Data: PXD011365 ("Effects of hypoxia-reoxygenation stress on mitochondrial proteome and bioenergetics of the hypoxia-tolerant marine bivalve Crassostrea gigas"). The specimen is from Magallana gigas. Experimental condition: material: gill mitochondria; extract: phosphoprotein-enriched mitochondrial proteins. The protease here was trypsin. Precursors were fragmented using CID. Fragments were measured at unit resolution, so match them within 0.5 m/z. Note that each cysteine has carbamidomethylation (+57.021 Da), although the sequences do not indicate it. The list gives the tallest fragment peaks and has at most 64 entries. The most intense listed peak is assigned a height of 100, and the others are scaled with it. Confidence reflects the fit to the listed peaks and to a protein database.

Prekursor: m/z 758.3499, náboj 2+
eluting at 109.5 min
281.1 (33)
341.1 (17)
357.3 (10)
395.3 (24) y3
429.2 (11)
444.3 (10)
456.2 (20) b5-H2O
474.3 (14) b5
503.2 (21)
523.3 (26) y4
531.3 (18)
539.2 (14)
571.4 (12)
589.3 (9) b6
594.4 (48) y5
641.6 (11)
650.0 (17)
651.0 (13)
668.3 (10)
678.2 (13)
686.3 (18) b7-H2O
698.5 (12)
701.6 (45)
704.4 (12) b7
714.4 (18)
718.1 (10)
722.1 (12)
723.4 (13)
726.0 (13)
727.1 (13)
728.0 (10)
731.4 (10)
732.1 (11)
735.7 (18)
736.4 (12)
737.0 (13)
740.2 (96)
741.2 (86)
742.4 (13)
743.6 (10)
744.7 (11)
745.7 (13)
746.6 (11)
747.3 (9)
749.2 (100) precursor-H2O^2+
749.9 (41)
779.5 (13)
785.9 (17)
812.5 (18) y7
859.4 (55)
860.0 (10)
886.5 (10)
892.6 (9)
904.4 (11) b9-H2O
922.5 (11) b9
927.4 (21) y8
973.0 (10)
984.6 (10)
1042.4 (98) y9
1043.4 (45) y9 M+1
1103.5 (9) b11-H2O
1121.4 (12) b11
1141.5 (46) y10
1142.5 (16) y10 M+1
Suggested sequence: TDGTVDDAFAQFTK
Estimated confidence: 99%
PTMs: none; Formula: C66H98N16O25; Monoisotopic mass: 1514.6889 Da; Cleavages seen: 7 of 13; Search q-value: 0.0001